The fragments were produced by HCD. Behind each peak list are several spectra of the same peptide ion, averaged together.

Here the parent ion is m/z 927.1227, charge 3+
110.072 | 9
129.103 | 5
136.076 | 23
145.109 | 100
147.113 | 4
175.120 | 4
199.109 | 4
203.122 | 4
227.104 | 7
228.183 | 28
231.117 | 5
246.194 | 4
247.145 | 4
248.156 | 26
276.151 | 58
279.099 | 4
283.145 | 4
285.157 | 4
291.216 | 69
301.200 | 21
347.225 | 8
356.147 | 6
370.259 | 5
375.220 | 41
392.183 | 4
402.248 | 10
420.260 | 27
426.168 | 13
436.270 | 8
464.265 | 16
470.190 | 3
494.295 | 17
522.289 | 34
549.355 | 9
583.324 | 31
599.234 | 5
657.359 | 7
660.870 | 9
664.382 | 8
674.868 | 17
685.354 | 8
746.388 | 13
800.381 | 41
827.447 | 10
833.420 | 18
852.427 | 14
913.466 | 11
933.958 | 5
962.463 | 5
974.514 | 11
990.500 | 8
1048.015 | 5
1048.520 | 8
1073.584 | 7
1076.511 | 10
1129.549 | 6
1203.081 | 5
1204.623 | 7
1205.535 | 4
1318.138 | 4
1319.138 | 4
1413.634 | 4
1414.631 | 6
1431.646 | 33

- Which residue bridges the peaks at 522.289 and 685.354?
  Here the gap is 163.065, a match for tyrosine (Y) with its residue mass of 163.063.

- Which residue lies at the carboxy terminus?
  K (lysine).

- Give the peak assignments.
  136.076 Y immonium; 145.109 intact tag; 199.109 int PE-CO; 227.104 int PE; 247.145 int VF; 248.156 a(1); 276.151 b(1); 279.099 int YD; 291.216 y(1); 347.225 a(2); 356.147 int PEE; 370.259 int K(itraq4)P; 375.220 b(2); 392.183 int YDL; 402.248 y(2)-H2O; 420.260 y(2); 426.168 int FYD; 436.270 int YK(itraq4); 470.190 int PEEN; 494.295 a(3); 522.289 b(3); 549.355 int LYK(itraq4); 583.324 y(3); 599.234 int PEENE; 657.359 a(4); 664.382 int DLYK(itraq4); 674.868 b(8)++; 685.354 b(4); 746.388 y(4); 800.381 b(5); 833.420 y(5); 913.466 b(6); 933.958 y(12)++; 962.463 y(6); 990.500 y(13)++; 1048.015 y(14)++; 1048.520 y(14)++ iso1; 1129.549 y(15)++; 1203.081 y(16)++; 1413.634 y(10)-H2O; 1414.631 y(10)-NH3; 1431.646 y(10)

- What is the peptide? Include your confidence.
  (itraq4)-MVFYDLYK(itraq4)PEENESYYEK(itraq4) 0.99

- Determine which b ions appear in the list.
  b1, b2, b3, b4, b5, b6 and b8.

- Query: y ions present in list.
  y1, y2, y3, y4, y5, y6, y10, y12, y13, y14, y15 and y16.